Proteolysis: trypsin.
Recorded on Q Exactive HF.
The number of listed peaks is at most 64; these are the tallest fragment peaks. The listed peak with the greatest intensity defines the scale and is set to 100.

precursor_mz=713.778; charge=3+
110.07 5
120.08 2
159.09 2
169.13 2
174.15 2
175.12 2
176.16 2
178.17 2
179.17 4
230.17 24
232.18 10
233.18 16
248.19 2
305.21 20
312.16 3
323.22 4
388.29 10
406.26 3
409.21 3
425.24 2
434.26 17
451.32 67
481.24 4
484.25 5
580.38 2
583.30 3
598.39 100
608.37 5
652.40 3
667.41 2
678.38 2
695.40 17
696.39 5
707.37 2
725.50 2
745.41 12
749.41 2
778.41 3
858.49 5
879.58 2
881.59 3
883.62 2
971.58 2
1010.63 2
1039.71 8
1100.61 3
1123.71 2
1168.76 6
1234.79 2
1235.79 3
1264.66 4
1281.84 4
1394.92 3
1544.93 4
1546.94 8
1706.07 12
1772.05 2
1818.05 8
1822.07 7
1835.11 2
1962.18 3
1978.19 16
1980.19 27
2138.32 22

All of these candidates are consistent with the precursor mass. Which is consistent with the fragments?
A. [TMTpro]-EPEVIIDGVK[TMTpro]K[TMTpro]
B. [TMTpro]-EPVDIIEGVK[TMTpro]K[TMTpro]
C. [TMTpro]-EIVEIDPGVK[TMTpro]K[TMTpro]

B - [TMTpro]-EPVDIIEGVK[TMTpro]K[TMTpro]. Number of matched b and y ions: 6 for A, 12 for B and 6 for C.

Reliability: secure
Identified fragments: y1 (451.32); tag ion (305.21); b1 (434.26); y10 (1706.07); b4 (745.41); y4 (1039.71); y5 (1168.76); b5 (858.49); y6 (1281.84); b7 (1100.61); int(PVD) (312.16); a1 (406.26); y7 (1394.92); y2 (883.62); b6 (971.58); int(PVDI) (425.24)